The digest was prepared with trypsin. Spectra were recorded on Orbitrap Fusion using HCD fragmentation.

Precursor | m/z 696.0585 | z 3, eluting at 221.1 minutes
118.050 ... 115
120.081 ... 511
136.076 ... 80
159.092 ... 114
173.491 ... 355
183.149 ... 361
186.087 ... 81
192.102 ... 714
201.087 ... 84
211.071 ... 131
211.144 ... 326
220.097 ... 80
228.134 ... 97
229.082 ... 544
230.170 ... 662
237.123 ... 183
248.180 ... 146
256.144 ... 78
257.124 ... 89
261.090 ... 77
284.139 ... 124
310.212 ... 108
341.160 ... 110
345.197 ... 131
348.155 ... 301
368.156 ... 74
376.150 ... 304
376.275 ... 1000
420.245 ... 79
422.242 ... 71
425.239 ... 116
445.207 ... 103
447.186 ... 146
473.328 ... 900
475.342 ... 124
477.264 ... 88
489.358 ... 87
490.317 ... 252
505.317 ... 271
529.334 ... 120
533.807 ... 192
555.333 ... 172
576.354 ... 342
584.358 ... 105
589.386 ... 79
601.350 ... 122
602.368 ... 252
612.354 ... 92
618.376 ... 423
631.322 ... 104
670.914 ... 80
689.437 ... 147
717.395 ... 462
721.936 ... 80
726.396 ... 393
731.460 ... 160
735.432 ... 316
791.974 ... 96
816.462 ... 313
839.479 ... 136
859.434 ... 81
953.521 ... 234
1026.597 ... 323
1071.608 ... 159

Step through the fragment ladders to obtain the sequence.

The precursor ion at m/z 696.0585 carries charge 3+, so its neutral mass is 2085.154 Da.

y fragments, read from the C-terminus, starting with one water and one proton (19.018):
y1 376.275: +357.257 = K(+229.16)
y2 505.317: +129.042 = E
y3 576.354: +71.037 = A
y4 689.437: +113.083 = L/I
From the end of the y ladder to the whole peptide (MH+): 1396.72 = a gap, not read here

Take a proton (1.007) as the start and read the b series from the N-terminus:
b1 345.197: +344.190 = D with the terminal +229.16
b3 555.333: +210.136 = tentatively L/I + P, order unknown
b4 612.354: +57.021 = G
b5 726.396: +114.042 = N
b6 839.479: +113.083 = L/I
b7 953.521: +114.042 = N

Given the precursor mass, the b ion at 953.521 and the y ion at 689.437 break bonds that are 444.21 apart: a gap, not read here

That gives [TMT6plex]-D[210.136 Da]GNLN[444.21 Da]LAEK[TMT6plex]; these steps do not settle the rest. Mass does not tell L from I, so L stands for either.

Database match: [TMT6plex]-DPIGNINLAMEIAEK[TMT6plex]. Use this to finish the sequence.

PI weighs 210.137, for the gap of 210.136.
LAME weighs 444.204, for the gap of 444.21.
Peptide mass: 2085.155 Da (calculated).

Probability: 0.99
Ion assignments:
376.275  y1
505.317  y2
576.354  y3
689.437  y4
345.197  b1
555.333  b3
612.354  b4
726.396  b5
839.479  b6
953.521  b7
584.358  a4
445.207  internal LAME
230.170  tag ion